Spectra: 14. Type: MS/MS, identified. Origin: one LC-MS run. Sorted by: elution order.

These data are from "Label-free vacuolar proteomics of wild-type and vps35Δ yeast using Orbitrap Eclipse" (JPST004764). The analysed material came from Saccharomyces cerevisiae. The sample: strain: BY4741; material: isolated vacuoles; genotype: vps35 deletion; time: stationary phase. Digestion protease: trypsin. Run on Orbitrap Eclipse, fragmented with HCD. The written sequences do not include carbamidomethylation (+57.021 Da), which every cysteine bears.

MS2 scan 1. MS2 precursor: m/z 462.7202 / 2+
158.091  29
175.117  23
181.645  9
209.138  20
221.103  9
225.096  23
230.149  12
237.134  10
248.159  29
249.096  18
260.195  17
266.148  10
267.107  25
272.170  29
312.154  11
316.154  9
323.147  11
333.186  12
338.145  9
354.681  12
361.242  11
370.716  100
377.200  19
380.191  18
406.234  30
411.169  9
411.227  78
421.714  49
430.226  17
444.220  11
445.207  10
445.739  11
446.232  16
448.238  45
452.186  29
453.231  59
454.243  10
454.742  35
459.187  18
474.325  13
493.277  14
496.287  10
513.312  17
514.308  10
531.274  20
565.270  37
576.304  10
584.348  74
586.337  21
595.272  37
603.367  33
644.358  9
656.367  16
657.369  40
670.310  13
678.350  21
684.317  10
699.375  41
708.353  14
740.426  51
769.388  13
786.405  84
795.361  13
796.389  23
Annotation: {"377.200": "y3", "448.238": "y4", "595.272": "y5", "708.353": "y6", "354.681": "y6^2", "430.226": "y4-H2O", "531.274": "y5-CH4SO", "644.358": "y6-CH4SO", "312.154": "b3-H2O", "459.187": "b4-H2O"}
Proposed peptides:
1. ESLM(ox)ATEK, probable
Probable second peptide in the scan: NAHEILTK [z=2] - y2 248.159, b3 323.147, y3 361.242, b4 452.186, y4 474.325, b5 565.270, y5 603.367, b6 678.350, y6 740.426

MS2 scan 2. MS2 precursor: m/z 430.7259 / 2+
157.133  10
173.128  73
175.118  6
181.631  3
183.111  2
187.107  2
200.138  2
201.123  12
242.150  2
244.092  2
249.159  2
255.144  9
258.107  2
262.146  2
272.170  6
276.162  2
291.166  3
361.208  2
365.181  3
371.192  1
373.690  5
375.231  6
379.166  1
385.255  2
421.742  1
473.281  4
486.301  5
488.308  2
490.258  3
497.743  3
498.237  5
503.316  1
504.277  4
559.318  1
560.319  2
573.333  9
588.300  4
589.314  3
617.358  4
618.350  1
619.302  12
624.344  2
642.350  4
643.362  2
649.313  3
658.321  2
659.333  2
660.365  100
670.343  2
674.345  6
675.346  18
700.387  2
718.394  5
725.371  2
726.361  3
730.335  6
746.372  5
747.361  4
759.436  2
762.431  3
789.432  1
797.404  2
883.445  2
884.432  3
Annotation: {"175.118": "y1", "262.146": "y2", "375.231": "y3", "490.258": "y4", "619.302": "y5", "747.361": "y6", "242.150": "b2", "371.192": "b3", "730.335": "y6-NH3", "365.181": "y6-H2O^2"}
Proposed peptides:
1. LQEDLSR, probable
Probable second peptide in the scan: TVSSTIPR [z=2] - b2 201.123, y2 272.170, y3 385.255, y4 486.301, y5 573.333, b6 589.314, y6 660.365, y7 759.436

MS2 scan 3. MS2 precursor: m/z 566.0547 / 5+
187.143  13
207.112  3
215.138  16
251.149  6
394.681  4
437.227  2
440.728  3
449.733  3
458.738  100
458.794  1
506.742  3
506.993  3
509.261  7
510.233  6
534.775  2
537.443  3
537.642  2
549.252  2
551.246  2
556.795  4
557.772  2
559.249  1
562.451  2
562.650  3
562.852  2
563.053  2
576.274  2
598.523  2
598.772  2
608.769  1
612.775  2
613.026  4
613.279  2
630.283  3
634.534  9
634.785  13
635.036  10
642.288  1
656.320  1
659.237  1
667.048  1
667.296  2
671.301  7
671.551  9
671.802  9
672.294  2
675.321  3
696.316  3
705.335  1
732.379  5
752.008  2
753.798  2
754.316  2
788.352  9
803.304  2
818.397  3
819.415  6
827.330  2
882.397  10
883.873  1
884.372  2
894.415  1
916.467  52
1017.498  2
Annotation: {"207.112": "y3^2", "576.274": "y4", "788.352": "y6", "394.681": "y6^2", "916.467": "y7", "458.738": "y7^2", "894.415": "y14^2", "675.321": "y16^3", "752.008": "y18^3", "803.304": "b8", "559.249": "y4-NH3", "449.733": "y7-H2O^2", "696.316": "y11-NH3^2", "562.451": "precursor-H2O^5", "562.650": "precursor-NH3^5", "562.852": "precursor-NH3^5+i", "563.053": "precursor-NH3^5+2i"}
Proposed peptides:
1. GSFSGHDDVHNQHSEYLKPDYHEK, probable

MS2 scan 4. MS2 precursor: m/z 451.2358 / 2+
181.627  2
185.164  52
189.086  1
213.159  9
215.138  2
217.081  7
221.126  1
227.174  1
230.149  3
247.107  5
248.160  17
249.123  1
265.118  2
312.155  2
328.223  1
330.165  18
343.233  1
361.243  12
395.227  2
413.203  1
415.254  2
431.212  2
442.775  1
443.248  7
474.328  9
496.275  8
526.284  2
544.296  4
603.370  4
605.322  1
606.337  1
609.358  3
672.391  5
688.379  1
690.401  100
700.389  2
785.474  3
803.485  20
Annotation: {"248.160": "y2", "395.227": "y3", "496.275": "y4", "609.358": "y5", "230.149": "y2-H2O", "265.118": "a2"}
Proposed peptides:
1. EYITFTK, probable

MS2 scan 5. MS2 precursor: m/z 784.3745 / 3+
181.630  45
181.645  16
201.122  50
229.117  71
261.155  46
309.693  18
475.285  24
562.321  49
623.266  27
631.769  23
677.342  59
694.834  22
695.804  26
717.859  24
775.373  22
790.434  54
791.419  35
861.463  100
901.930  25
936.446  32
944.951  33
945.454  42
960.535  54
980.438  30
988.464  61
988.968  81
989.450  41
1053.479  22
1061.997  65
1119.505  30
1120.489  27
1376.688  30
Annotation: {"261.155": "y2", "475.285": "y4", "562.321": "y5", "677.342": "y6", "790.434": "y7", "861.463": "y8", "960.535": "y9", "1376.688": "y13", "944.951": "y18^2", "988.464": "y19^2", "1061.997": "y20^2", "1119.505": "y21^2", "229.117": "b2", "989.450": "b19^2", "936.446": "y18-NH3^2", "1053.479": "y20-NH3^2", "623.266": "b12-H2O^2", "980.438": "b19-H2O^2", "201.122": "a2", "945.454": "y18^2+i", "988.968": "y19^2+i"}
Proposed peptides:
1. LDFSSSNSHNSSQVALDSTINK, confident

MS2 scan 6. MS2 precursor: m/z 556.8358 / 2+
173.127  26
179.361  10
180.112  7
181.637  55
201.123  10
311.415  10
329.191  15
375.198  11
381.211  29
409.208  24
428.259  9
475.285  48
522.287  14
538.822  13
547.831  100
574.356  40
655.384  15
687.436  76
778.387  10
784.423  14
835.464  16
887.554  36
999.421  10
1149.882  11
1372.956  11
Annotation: {"475.285": "y5", "574.356": "y6", "687.436": "y7", "887.554": "y9", "409.208": "b4-NH3", "522.287": "b5-NH3", "835.464": "b9-H2O", "547.831": "precursor-H2O^2", "173.127": "internal SI-CO", "201.123": "internal SI"}
Proposed peptides:
1. QPSILVGGTLK, probable

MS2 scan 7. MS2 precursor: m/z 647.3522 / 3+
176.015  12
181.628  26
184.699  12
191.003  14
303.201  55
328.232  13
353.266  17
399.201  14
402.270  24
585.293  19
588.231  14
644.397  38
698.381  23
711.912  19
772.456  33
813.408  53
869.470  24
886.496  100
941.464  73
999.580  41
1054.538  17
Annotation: {"303.201": "y3", "402.270": "y4", "644.397": "y6", "772.456": "y7", "886.496": "y8", "999.580": "y9", "585.293": "b5", "698.381": "b6", "813.408": "b7", "941.464": "b8", "1054.538": "b9", "869.470": "y8-NH3", "328.232": "a3"}
Proposed peptides:
1. KVQDNLDQLNQELVGVK, confident

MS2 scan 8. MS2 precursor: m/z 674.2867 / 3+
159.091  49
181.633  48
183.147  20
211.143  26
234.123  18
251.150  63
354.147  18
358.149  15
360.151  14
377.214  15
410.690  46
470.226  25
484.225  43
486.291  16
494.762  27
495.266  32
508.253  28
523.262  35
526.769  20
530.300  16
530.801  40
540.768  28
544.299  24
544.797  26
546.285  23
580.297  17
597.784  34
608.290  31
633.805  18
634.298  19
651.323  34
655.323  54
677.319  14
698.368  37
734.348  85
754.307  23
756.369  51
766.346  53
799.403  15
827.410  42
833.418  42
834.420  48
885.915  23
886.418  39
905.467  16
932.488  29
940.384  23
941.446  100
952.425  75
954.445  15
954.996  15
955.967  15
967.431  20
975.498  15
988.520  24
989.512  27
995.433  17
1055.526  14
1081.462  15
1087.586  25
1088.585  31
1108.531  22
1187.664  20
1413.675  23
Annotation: {"523.262": "y4", "651.323": "y5", "766.346": "y6", "952.425": "y7", "1081.462": "y8", "754.307": "b6", "940.384": "b7", "634.298": "y5-NH3", "159.091": "imm. W"}
Proposed peptides:
1. KDSEFM(ox)WEWDQGYQR, probable
Probable second peptide in the scan: LHYGHPDFINATFMTTR [z=3] - b2 251.150, y3 377.214, y4 508.253, b5 608.290, y5 655.323, y6 756.369, y7 827.410, y8 941.446, y12 1413.675

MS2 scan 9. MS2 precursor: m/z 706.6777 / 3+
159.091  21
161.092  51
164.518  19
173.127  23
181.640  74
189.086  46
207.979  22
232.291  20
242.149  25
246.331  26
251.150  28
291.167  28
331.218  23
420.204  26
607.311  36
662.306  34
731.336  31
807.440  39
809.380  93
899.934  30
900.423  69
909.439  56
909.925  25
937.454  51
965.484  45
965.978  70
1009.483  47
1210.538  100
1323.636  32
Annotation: {"291.167": "y3", "420.204": "y4", "662.306": "y6", "809.380": "y7", "937.454": "y8", "1210.538": "y10", "1323.636": "y11", "965.484": "y16^2", "189.086": "b2", "899.934": "y15-H2O^2", "900.423": "y15-NH3^2", "161.092": "a2", "242.149": "internal LQ", "251.150": "internal IH", "159.091": "imm. W", "965.978": "y16^2+i"}
Proposed peptides:
1. TSLQDIHISWQFNQEGSK, probable

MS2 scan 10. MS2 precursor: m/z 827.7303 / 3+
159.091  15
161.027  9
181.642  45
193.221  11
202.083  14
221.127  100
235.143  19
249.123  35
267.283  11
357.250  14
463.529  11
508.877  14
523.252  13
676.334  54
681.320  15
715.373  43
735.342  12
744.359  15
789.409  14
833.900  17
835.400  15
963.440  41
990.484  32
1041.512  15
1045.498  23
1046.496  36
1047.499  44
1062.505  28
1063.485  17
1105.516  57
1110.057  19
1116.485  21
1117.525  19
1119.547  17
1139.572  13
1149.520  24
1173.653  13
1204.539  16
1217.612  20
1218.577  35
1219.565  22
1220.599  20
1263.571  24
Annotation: {"357.250": "y3", "676.334": "y6", "789.409": "y7", "990.484": "y9", "1105.516": "y10", "963.440": "b8", "1062.505": "b9", "1149.520": "b10", "1263.571": "b11", "1041.512": "y10-CH4SO", "1045.498": "b9-NH3", "523.252": "b9-NH3^2"}
Proposed peptides:
1. KLDFESQDVSNLDSNLGM(ox)DPLK, probable

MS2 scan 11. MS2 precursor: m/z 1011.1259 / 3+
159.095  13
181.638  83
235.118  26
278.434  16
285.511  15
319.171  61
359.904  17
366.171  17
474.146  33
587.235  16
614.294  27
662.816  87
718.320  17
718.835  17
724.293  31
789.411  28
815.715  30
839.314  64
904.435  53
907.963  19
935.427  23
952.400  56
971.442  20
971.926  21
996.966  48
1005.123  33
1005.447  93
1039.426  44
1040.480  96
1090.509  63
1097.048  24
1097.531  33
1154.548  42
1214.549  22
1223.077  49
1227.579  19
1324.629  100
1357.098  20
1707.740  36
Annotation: {"319.171": "y3", "789.411": "y7", "904.435": "y8", "1090.509": "y9", "1227.579": "y10", "614.294": "y10^2", "1324.629": "y11", "662.816": "y11^2", "996.966": "y17^2", "1040.480": "y18^2", "1097.048": "y19^2", "1154.548": "y20^2", "1223.077": "y21^2", "474.146": "b4", "587.235": "b5", "724.293": "b6", "839.314": "b7", "952.400": "b8", "1039.426": "b9", "1707.740": "b15", "971.442": "b17^2", "1357.098": "b23^2", "718.320": "y12-NH3^2", "1214.549": "y21-NH3^2", "1005.123": "precursor-H2O^3", "1005.447": "precursor-NH3^3", "235.118": "internal PH"}
Proposed peptides:
1. NDDELHDISPSLNEQPHWDLIEDGSR, probable

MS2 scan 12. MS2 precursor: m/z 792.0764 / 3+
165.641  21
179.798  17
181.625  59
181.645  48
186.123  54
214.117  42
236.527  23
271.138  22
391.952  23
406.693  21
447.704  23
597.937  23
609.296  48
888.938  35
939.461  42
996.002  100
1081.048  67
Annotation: {"609.296": "y5", "888.938": "y16^2", "939.461": "y17^2", "996.002": "y18^2", "1081.048": "y20^2", "214.117": "b2", "271.138": "b3", "186.123": "a2"}
Proposed peptides:
1. NVGIITGDMLVNGRPIDASFER, probable

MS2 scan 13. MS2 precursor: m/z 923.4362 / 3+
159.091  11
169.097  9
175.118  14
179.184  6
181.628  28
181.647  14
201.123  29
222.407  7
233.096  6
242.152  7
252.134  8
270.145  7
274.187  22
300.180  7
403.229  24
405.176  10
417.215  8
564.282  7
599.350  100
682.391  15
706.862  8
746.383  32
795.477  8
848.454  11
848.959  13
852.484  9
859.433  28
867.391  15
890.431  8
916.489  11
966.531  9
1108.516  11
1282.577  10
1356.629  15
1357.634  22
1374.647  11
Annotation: {"175.118": "y1", "274.187": "y2", "403.229": "y3", "599.350": "y5", "300.180": "y5^2", "746.383": "y6", "916.489": "y8", "682.391": "y6-CH4SO", "966.531": "y9-CH4SO", "564.282": "y10-H2O^2", "1356.629": "y12-H2O", "201.123": "a2", "169.097": "internal PA", "252.134": "internal PAT-H2O", "270.145": "internal PAT", "417.215": "internal PATF", "159.091": "imm. W", "1357.634": "y12-H2O+i"}
Proposed peptides:
1. DIPATFFSSEWIDNDNGLM(ox)PVEVR, probable

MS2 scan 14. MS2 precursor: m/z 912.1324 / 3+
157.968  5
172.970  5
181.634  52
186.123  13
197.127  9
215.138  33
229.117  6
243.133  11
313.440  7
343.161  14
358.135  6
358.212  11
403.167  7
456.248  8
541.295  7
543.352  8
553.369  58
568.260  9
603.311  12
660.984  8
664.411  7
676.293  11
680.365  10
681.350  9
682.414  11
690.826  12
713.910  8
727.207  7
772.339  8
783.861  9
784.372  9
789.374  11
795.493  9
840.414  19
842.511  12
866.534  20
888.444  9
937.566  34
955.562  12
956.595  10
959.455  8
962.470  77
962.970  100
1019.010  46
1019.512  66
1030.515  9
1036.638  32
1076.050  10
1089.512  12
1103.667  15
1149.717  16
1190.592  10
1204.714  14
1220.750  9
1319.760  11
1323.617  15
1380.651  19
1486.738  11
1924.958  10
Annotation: {"603.311": "y5", "1089.512": "y10", "1323.617": "y12", "1380.651": "y13", "690.826": "y13^2", "783.861": "y14^2", "840.414": "y15^2", "962.470": "y17^2", "1019.010": "y18^2", "243.133": "b2", "568.260": "b5-NH3", "680.365": "b6-H2O", "681.350": "b6-NH3", "215.138": "a2", "343.161": "internal LDN", "358.212": "internal LPF", "962.970": "y17^2+i", "1019.512": "y18^2+i"}
Proposed peptides:
1. EILDNILPFLWGPHGLNSDAEEVR, probable